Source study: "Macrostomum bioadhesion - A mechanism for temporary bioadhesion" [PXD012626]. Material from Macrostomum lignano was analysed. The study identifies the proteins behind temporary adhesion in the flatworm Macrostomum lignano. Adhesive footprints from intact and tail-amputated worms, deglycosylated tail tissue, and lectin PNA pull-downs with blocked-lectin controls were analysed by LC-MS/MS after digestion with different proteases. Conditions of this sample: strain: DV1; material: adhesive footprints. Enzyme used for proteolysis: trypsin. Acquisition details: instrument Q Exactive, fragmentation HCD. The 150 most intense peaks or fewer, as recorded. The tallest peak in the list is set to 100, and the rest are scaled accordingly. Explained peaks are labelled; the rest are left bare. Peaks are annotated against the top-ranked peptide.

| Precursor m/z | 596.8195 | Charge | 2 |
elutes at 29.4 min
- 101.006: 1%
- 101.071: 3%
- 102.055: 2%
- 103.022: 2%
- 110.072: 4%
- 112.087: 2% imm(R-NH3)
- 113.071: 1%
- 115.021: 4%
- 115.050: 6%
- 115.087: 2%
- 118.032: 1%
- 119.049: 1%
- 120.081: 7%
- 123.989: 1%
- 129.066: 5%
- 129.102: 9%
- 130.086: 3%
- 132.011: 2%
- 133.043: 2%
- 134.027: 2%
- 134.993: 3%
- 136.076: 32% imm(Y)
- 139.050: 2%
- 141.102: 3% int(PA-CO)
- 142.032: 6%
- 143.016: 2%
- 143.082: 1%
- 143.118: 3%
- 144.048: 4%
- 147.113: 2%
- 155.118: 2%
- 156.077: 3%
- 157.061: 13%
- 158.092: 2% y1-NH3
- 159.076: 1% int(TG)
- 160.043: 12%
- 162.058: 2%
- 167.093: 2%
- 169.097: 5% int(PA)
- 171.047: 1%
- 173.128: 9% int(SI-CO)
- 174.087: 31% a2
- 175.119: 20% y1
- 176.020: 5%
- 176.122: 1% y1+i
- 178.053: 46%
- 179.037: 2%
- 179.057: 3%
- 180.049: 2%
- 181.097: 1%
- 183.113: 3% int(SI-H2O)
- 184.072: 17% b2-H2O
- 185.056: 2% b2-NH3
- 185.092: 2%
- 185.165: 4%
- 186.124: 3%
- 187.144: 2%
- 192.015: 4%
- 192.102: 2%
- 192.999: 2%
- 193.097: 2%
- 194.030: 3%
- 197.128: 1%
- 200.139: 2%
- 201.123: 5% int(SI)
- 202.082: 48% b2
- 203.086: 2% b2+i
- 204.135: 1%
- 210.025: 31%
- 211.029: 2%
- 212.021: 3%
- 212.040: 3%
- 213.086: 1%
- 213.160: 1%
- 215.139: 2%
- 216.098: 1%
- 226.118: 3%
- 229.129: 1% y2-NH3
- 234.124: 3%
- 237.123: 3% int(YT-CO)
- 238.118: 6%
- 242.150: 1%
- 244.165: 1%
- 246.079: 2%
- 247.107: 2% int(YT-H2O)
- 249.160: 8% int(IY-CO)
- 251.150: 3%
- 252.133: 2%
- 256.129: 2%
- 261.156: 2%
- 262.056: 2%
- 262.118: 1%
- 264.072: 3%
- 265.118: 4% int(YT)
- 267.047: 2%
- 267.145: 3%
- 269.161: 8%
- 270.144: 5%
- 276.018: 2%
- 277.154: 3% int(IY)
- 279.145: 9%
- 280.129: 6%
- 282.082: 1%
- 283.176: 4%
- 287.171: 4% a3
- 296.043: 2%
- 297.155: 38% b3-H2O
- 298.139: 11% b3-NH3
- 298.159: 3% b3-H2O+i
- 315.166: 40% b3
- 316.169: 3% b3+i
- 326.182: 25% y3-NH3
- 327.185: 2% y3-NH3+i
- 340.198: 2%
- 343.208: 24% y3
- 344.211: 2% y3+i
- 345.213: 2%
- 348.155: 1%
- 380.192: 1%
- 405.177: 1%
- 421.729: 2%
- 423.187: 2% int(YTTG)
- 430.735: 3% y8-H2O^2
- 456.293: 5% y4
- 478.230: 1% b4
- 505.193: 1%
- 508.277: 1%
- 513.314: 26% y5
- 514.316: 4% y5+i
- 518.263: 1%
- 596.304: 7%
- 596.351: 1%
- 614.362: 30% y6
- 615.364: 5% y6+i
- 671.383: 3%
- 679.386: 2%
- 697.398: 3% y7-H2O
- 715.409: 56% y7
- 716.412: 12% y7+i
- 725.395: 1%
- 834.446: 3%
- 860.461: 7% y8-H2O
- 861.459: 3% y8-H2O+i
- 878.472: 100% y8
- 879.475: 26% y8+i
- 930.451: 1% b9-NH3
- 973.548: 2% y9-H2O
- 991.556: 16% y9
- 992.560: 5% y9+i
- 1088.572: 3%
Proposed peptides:
1) NSIYTTGLPAR	confident
Mods: none
Formula: C52H85N15O17
Matched intensity: 65%
Precursor neutral mass: 1191.624 Da